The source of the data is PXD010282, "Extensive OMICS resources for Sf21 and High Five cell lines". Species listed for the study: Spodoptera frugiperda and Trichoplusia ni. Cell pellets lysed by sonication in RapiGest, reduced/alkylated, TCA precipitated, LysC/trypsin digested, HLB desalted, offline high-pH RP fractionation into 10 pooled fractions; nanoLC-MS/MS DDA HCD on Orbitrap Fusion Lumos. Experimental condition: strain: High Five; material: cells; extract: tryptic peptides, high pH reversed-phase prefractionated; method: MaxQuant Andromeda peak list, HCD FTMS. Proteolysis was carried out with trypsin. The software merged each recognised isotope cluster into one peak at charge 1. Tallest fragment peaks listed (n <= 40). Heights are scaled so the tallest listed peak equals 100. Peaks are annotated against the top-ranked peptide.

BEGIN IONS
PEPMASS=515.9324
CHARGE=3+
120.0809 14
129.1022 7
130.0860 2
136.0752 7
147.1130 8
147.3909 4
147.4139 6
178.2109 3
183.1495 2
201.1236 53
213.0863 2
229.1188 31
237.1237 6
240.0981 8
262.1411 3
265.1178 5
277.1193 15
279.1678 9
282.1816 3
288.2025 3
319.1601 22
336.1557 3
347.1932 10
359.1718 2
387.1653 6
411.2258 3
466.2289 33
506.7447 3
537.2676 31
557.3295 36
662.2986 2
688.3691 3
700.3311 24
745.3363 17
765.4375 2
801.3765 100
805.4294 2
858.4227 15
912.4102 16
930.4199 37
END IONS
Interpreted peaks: 147.11 is y1 +K; 347.19 is y3 +AE; 557.33 is y5 +PI; 279.17 is y5(2+); 688.37 is y6 +M; 745.34 is b7; 858.42 is b8 +L; 129.10 is y1-H2O; 130.09 is y1-NH3; 282.18 is internal PIA; 411.23 is internal PIAE
Leading candidate: VKDAESDLMPIAEK [90%]
Modified residues: none | Elemental formula: C66H112N16O24S | Matched intensity: 20% | Taxon: Trichoplusia ni | Neutral mass: 1544.775 Da | Order not shown by the fragments: V1-D7, P10-I11, A12-E13